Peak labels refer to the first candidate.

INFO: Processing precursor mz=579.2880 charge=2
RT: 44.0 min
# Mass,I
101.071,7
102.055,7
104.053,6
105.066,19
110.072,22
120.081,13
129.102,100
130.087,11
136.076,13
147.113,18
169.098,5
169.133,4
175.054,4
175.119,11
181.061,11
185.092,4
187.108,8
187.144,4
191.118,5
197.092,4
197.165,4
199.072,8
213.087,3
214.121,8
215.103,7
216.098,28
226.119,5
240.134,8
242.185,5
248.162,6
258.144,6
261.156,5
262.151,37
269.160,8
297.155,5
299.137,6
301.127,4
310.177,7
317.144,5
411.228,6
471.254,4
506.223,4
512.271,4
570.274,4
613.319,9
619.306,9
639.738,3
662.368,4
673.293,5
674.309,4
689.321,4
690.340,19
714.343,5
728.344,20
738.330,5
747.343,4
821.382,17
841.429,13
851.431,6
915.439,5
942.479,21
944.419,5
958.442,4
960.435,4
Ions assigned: 147.113 y1 +K | 310.177 y2 +Y | 411.228 y3 +T | 512.271 y4 +T | 613.319 y5 +T | 728.344 y6 +D | 841.429 y7 +I | 942.479 y8 +T | 216.098 b2 +SQ | 317.144 b3 +T | 129.102 y1-H2O | 130.087 y1-NH3 | 199.072 b2-NH3 | 299.137 b3-H2O | 101.071 imm Q | 136.076 imm Y
Best hit: SQTIDTTTYK (prob. 99%)
Calculated mass: 1156.5612 Da | Protein match: FERM domain-containing protein (DPMN_091496, A0A9D4R008)

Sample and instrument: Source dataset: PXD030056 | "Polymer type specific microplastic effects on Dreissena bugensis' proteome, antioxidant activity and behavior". Material from Dreissena rostriformis bugensis was analysed. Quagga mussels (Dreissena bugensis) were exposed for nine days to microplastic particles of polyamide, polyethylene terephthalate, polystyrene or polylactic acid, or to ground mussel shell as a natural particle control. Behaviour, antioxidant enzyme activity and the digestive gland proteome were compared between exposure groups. Conditions of this sample: material: digestive gland. Digestion: trypsin. Source instrument: Q Exactive HF-X.